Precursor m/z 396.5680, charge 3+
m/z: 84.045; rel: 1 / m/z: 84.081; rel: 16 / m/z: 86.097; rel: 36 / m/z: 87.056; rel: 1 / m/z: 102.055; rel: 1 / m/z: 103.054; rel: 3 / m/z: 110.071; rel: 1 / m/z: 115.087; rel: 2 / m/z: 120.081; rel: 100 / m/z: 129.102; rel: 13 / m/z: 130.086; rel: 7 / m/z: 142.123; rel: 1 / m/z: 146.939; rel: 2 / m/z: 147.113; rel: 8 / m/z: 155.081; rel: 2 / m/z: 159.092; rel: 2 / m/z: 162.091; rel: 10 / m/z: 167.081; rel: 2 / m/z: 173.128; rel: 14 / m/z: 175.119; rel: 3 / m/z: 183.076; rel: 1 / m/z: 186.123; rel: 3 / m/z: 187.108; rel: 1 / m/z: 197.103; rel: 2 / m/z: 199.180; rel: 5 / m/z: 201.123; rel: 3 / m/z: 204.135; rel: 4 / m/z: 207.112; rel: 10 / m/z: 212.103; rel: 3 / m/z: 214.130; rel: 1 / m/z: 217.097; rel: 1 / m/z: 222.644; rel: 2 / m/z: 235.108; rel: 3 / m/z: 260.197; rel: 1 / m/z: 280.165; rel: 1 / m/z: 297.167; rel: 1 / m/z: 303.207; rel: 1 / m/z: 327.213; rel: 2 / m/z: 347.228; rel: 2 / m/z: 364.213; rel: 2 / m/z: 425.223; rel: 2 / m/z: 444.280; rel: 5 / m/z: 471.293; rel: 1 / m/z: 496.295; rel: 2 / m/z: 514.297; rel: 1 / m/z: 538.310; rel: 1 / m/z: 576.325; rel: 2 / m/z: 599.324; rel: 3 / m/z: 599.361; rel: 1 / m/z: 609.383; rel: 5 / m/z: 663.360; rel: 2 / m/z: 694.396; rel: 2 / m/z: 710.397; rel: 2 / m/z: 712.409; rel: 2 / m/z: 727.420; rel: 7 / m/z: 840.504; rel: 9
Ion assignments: 147.113 -> y1 +K | 204.135 -> y2 +G | 514.297 -> y5 +PNV | 727.420 -> y7 +GR | 364.213 -> y7 2+ | 840.504 -> y8 +I | 235.108 -> b2 +FS | 129.102 -> y1-H2O | 130.086 -> y1-NH3 | 186.123 -> y2-H2O | 187.108 -> y2-NH3 | 710.397 -> y7-NH3 | 217.097 -> b2-H2O | 207.112 -> a2 | 173.128 -> int SL-CO | 201.123 -> int SL | 212.103 -> int PN | 214.130 -> int GR | 327.213 -> int IGR | 425.223 -> int GRPN | 84.081 -> immonium K-NH3 | 86.097 -> immonium L/I | 87.056 -> immonium N | 120.081 -> immonium F
Leading candidate: FSLIGRPNVGK
Estimated probability: 99%
Elemental formula: C54H90N16O14; Monoisotopic mass: 1186.6822 Da; Matched intensity: 78%; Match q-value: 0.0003; Protein's organism: Priestia megaterium; Order not shown by the fragments: F1-S2, G5-R6, P7-V9

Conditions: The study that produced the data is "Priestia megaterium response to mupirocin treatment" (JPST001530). The sample originates from Priestia megaterium NBRC 15308 = ATCC 14581. Experimental condition: strain: NBRC 15308 (ATCC 14581). Digest: trypsin. Data were collected on Q Exactive.